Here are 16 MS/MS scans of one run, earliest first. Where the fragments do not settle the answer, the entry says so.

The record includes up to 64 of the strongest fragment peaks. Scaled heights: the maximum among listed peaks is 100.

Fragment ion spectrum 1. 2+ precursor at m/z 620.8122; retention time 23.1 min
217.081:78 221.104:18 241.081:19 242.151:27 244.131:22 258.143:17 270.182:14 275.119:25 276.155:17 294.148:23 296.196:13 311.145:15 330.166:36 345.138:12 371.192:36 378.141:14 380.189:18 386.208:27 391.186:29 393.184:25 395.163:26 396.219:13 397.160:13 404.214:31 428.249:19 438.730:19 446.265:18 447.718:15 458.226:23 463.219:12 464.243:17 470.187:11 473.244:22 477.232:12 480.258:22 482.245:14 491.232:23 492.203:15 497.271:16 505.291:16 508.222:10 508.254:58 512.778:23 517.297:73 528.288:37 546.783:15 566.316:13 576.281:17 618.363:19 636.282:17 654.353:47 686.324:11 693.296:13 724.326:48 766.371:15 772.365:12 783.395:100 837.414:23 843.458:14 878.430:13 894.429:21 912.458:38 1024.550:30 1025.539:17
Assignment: SELQEHIQEK
Estimated confidence: secure
Labelled peaks:
y6	783.395
b2	217.081
y4	517.297
int(LQEH)	508.254
b6	724.326
y5	654.353
b3	330.166
int(ELQ)	371.192
y3	404.214
y8	1024.550
y3-H2O	386.208
int(LQ)	242.151
y8++	512.778
b4	458.226
b7	837.414
y7-NH3	894.429
y2-H2O	258.143
y2	276.155
y6-NH3	766.371
y7-NH3++	447.718

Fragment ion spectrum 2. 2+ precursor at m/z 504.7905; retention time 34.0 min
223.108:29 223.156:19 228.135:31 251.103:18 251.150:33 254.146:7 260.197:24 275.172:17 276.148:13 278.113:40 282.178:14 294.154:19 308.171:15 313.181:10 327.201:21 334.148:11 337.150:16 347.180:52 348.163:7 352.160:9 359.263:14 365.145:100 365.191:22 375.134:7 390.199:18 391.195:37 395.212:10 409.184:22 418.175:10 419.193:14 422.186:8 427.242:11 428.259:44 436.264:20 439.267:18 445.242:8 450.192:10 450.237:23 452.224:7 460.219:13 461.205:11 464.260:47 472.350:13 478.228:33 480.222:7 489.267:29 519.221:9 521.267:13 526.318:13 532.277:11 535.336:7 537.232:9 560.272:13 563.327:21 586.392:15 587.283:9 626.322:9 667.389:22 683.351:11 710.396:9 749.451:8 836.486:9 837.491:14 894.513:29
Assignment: TASYNLVLK
Estimated confidence: probable
Labelled peaks:
y2	260.197
y5	586.392
y3	359.263
y4	472.350
b5	537.232
y7	836.486
b5-H2O	519.221
y6	749.451

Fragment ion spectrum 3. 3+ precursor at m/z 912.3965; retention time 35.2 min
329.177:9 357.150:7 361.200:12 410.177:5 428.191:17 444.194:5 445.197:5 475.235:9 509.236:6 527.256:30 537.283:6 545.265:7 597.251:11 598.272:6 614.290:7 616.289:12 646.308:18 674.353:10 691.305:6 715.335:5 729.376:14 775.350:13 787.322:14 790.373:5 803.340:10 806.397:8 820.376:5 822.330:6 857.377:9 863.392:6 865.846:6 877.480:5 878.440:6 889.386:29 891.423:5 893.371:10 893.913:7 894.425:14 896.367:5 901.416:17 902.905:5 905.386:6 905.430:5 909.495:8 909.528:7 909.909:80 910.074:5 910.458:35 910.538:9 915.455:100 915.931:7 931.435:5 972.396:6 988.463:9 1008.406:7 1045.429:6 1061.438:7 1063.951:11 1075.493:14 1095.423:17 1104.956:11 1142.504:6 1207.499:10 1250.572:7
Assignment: GGGGGAAVSGGEDAVDDNSSSVNEGNNWR
Estimated confidence: probable
Labelled peaks:
b8	527.256
y7	889.386
y5	646.308
b7	428.191
y9	1075.493
y6	775.350
y2	361.200
y21++	1104.956
y3	475.235
y8	988.463
b12	857.377
b6	357.150
y20++	1061.438
b9	614.290
b15	1142.504
b13	972.396
y7++	445.197
b7-H2O	410.177

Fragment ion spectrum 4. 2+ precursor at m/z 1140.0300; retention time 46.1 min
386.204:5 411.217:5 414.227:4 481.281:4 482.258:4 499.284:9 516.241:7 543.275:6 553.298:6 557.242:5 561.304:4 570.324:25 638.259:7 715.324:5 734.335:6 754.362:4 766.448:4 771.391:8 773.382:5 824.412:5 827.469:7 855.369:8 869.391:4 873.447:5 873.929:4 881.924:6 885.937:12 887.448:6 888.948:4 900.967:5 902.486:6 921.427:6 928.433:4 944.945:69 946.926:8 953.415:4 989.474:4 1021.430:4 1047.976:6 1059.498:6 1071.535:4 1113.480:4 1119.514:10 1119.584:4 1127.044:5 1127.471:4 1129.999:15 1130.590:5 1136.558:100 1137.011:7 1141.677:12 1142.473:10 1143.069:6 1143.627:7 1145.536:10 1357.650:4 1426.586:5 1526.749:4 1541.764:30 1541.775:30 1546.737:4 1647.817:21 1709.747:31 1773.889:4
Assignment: LASNLAPVSDTN[Deamidated]GNMEASEVMK
Estimated confidence: outside chance
Other possibilities: LASNLAPVSDTNGN[Deamidated]MEASEVMK [outside chance]
Labelled peaks for the first candidate:
y16	1709.747
b6	570.324
b5	499.284
y16++	855.369
y20++	1047.976
b6-NH3	553.298
b4	386.204
y13	1426.586
y9-NH3	1021.430
b5-NH3	482.258
b5-H2O	481.281
b8	766.448

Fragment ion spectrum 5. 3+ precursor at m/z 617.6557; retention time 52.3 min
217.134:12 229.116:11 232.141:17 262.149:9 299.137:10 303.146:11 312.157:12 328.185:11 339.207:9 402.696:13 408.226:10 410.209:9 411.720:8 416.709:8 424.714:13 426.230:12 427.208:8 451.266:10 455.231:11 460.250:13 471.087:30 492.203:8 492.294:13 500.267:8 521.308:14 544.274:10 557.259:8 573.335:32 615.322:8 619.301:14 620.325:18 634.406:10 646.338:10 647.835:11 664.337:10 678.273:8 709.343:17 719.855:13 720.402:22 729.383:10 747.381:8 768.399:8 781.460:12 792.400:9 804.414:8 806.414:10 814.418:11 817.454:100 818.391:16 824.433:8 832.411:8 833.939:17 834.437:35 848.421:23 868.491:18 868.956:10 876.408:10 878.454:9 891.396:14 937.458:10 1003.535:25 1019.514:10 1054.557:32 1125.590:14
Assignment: PSPIQSHTWPFLLDGR
Estimated confidence: secure
Labelled peaks:
y7	817.454
y5	573.335
y8	1003.535
b8	848.421
y6	720.402
y2	232.141
y14++	833.939
b8++	424.714
y4	460.250
y12-H2O++	719.855
int(PIQSHT)	664.337
y9-NH3++	544.274
b7	747.381

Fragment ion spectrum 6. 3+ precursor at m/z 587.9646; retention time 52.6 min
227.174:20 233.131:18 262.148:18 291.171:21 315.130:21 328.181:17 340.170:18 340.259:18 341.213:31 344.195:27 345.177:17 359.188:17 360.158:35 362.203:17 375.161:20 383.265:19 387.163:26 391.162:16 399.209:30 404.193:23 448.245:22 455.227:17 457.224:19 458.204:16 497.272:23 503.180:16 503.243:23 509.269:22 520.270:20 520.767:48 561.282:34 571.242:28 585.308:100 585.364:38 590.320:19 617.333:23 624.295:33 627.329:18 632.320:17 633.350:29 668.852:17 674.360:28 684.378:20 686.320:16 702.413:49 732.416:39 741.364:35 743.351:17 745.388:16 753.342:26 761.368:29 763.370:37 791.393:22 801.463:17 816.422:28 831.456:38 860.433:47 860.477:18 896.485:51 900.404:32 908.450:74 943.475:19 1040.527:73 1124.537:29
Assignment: ITMIDFPQMVSVSHR with an M+1 precursor
Estimated confidence: favoured
Labelled peaks:
y5	585.308
y9	1040.527
y9++	520.767
y3	399.209
y6	684.378
y8	943.475

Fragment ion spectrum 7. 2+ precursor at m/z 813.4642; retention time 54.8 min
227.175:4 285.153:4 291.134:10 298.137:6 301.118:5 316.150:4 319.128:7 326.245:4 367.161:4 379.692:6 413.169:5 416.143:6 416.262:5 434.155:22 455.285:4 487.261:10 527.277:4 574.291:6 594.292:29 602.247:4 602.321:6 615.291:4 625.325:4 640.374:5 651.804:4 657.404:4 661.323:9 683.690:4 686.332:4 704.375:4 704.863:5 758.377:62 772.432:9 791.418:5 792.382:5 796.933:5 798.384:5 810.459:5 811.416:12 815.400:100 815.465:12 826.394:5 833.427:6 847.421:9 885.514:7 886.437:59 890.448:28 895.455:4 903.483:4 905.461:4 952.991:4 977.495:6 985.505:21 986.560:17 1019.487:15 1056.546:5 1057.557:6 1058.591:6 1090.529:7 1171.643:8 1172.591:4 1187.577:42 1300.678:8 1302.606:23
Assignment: LLVENATIDQLGIAR
Estimated confidence: probable
Labelled peaks:
y9	986.560
y7	772.432
y11	1171.643
y12	1300.678
y8	885.514
y4	416.262
b3	326.245
b2	227.175
b4	455.285
y6	657.404

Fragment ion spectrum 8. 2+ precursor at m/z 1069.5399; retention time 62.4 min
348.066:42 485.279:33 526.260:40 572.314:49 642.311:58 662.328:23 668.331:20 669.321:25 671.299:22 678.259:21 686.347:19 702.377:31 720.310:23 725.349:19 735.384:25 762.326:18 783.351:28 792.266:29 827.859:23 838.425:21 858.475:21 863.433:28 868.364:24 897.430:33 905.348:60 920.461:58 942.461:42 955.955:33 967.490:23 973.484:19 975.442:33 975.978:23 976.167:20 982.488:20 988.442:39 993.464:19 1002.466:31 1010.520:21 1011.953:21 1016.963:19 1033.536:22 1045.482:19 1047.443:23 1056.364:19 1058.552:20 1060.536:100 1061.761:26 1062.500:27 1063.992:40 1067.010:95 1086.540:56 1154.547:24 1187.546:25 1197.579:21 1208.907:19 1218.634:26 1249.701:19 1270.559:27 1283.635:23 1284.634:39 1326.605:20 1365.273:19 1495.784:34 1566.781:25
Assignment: QGGLTDLGLSYIGQYSPNVR
Estimated confidence: favoured
Labelled peaks:
precursor-H2O++	1060.536
y11++	642.311
y8	920.461
y5	572.314
y4	485.279
y7	863.433
b12	1218.634
y6	735.384
b15	1566.781
y11	1283.635
y9	1033.536
b9-NH3	838.425
b7-NH3	668.331
b8-NH3	725.349

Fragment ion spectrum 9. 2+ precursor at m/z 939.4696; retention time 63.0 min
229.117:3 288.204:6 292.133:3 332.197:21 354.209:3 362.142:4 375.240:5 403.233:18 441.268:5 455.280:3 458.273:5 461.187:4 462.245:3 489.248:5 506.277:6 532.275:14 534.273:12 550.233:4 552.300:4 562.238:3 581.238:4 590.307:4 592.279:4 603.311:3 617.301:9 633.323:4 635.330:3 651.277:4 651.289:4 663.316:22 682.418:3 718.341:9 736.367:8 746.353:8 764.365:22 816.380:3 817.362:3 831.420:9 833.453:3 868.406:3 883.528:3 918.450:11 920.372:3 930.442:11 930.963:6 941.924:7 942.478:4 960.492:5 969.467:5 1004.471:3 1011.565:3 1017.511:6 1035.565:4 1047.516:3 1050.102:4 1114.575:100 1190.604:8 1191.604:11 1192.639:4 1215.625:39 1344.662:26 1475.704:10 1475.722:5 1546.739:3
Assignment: ALFAMETPVSLDAEDIR
Estimated confidence: secure
Labelled peaks:
y10	1114.575
y11	1215.625
y12	1344.662
b7	764.365
b6	663.316
b3	332.197
b4	403.233
y4	532.275
b5	534.273
y8	918.450
b14	1475.704
y7	831.420
y6	718.341
b7-H2O	746.353
a7	736.367
y2	288.204
y9	1017.511
a5	506.277
precursor-NH3++	930.963
b9	960.492
a4	375.240
b9-H2O	942.478
int(LD)	229.117
y14	1546.739
b10	1047.516
y5	603.311

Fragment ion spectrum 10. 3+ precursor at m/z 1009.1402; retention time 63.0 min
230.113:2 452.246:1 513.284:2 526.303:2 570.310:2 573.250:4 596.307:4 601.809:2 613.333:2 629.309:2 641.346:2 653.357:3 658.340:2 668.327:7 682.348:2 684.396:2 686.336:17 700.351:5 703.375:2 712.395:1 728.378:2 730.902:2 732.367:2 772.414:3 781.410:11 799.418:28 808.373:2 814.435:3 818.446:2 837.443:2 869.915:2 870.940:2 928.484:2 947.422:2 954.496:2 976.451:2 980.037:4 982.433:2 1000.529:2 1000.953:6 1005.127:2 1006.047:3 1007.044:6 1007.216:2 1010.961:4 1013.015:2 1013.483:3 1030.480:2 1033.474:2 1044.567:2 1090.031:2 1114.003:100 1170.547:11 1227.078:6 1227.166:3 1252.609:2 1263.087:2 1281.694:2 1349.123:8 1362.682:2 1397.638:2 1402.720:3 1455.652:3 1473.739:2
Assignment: SAAVDELLPEPTEAFPDDDHDILMTQR
Estimated confidence: probable
Labelled peaks:
y19++	1114.003
b8	799.418
b7	686.336
b8-H2O	781.410
y20++	1170.547
y23++	1349.123
b7-H2O	668.327
y17++	1000.953
y21++	1227.078
b6	573.250
y12	1455.652
a7	658.340
b3	230.113

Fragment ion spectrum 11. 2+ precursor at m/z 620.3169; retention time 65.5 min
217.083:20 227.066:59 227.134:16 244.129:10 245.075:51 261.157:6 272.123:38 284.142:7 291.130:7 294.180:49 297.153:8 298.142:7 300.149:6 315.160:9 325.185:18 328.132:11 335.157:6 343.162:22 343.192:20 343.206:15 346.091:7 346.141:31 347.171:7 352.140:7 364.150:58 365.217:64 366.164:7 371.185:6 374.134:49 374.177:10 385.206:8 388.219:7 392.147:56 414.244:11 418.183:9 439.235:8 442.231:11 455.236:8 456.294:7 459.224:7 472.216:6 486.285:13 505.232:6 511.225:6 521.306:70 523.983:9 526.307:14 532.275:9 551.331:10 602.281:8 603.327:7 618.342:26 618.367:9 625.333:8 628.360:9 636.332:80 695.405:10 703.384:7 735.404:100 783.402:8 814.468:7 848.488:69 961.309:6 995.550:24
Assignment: [Acetyl]-DSFLVDGVAFK
Estimated confidence: probable
Labelled peaks:
y7	735.404
y6	636.332
y5	521.306
y8	848.488
y3	365.217
b2-H2O	227.066
a3	364.150
b3	392.147
b2	245.075
b3-H2O	374.134
y2	294.180
int(VDG)	272.123
y9	995.550
int(DGVA)	343.162
a2	217.083
int(LVDG)	385.206
b4	505.232
y5++	261.157

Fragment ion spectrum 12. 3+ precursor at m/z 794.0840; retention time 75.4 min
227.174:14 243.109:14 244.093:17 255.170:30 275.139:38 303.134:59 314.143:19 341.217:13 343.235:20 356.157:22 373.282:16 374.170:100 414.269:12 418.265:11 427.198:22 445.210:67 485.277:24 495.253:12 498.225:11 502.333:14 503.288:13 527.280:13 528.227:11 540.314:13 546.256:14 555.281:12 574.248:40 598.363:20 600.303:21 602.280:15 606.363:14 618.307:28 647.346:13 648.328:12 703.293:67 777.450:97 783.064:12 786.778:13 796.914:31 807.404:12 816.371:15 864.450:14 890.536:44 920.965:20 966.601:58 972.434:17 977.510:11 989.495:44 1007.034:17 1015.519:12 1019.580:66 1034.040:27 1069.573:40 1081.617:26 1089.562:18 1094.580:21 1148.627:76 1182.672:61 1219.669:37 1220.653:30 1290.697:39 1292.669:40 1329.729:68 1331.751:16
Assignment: NQALIDAGAIVPTSFEALESAIK plus a sodium ion in place of a proton (+21.982 Da), site not determined
Estimated confidence: uncertain
Labelled peaks:
b10	989.495
y21++	1069.573
y12	1292.669
y20++	1034.040
y10	1094.580
y18++	920.965
b3	314.143
b2	243.109
b5	540.314
y19++	977.510
y4	418.265

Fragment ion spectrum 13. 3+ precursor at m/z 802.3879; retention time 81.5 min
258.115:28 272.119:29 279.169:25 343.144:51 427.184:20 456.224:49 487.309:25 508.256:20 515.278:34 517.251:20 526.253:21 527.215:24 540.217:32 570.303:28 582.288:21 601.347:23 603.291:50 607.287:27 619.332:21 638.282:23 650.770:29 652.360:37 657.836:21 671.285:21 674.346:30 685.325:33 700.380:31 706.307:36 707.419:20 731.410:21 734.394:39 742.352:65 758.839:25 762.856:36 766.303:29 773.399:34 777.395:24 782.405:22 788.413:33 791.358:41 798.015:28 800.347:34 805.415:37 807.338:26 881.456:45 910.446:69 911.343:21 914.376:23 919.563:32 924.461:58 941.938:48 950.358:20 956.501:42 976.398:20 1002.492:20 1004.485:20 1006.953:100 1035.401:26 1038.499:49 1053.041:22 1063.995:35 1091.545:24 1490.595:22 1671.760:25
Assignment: AHTFLGDPAQEDEIFPNMLLF
Estimated confidence: probable
Labelled peaks:
b9	910.446
b7	742.352
int(PNM)	343.144
b10	1038.499
int(PNML)	456.224
b17++	941.938
y7	881.456
y6	734.394
b14++	762.856
b13++	706.307
b19++	1063.995
b5	570.303
b15	1671.760
y2	279.169

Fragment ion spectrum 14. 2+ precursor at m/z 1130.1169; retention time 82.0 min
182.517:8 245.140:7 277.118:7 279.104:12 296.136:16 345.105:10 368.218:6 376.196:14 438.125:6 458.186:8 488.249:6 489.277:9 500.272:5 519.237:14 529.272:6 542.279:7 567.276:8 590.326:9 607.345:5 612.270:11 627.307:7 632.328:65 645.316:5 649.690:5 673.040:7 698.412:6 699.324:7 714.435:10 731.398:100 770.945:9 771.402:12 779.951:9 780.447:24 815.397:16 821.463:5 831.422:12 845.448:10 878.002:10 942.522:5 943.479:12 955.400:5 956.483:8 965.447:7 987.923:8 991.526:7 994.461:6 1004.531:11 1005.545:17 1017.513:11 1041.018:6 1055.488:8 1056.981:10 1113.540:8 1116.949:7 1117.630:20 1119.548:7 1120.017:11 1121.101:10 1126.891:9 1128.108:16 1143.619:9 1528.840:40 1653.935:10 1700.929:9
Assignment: [Delta:H(2)C(2)]-TYVELVPTNVLPENFVSAIK
Estimated confidence: uncertain
Labelled peaks:
b6	731.398
b5	632.328
y14	1528.840
y10	1117.630
b4	519.237
y9	1004.531
precursor-H2O++	1121.101

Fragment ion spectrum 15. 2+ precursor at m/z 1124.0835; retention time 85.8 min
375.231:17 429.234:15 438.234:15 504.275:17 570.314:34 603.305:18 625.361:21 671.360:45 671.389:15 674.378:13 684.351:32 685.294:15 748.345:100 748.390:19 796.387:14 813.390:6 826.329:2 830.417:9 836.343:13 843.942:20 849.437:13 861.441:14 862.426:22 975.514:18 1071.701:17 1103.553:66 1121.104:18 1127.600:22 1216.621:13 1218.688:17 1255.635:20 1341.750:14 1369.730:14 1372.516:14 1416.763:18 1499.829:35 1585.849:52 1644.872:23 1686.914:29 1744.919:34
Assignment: TADTLTVESLLELLDEESLR
Estimated confidence: probable
Labelled peaks:
y6	748.345
y9	1103.553
b14	1499.829
b7-H2O	684.351
y14	1644.872
b12-H2O	1255.635
b6	603.305
y12	1416.763
y4	504.275
y3	375.231
int(VESL)	429.234
y7	861.441
y10	1216.621
b8-H2O	813.390

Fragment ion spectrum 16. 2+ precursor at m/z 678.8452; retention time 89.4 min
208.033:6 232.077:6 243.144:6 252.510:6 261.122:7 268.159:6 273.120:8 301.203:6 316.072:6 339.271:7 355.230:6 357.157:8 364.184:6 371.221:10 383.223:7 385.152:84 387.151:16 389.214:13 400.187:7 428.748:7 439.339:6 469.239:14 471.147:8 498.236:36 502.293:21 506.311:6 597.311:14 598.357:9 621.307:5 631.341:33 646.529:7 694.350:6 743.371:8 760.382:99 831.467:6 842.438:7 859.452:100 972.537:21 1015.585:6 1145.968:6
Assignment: C[Carbamidomethyl]LQ[Ammonia-loss]LVEEIVDR
Estimated confidence: favoured
Labelled peaks:
y7	859.452
y6	760.382
b3	385.152
b4	498.236
y5	631.341
y4	502.293
y8	972.537
b5	597.311
y3	389.214
y2-NH3	273.120
a3	357.157

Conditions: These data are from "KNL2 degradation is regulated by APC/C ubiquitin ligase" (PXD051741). Derived from Arabidopsis thaliana. Recorded for this sample: extract: IgG bead affinity purification, in-gel tryptic digest. The digest was prepared with trypsin. The spectra were recorded on maXis.